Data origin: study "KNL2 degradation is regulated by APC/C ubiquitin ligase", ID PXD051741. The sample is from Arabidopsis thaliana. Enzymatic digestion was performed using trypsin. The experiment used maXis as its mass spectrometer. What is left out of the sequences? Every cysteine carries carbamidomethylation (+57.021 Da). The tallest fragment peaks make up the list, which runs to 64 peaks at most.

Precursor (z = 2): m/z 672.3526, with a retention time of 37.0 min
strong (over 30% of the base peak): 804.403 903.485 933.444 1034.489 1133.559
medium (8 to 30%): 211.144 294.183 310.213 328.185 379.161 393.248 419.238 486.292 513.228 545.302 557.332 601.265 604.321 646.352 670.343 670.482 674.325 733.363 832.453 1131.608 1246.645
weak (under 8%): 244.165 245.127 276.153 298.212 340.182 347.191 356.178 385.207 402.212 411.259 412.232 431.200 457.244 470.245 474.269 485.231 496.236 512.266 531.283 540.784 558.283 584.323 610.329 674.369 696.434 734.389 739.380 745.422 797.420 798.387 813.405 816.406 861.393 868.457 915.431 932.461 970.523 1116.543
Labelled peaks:
y_3 419.24
y_5 604.32
y_6 733.36
y_7 804.40
y_8 933.44
y_9 1034.49
y_10 1133.56
y_11 1246.65
b_2 211.14
b_3 310.21
b_4 411.26
y_3-NH3 402.21
y_8-H2O 915.43
y_10-NH3 1116.54
y_10-H2O++ 558.28
b_4-H2O 393.25
internal PF 245.13
Best hit: PLVTEAEGQPFR
ID confidence: 99%
Other possibilities: n/a
Elemental formula: C60H94N16O19 | Intensity explained: 52% | Bonds covered: 8 of 11 | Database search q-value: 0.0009 | Measured neutral mass: 1342.691 Da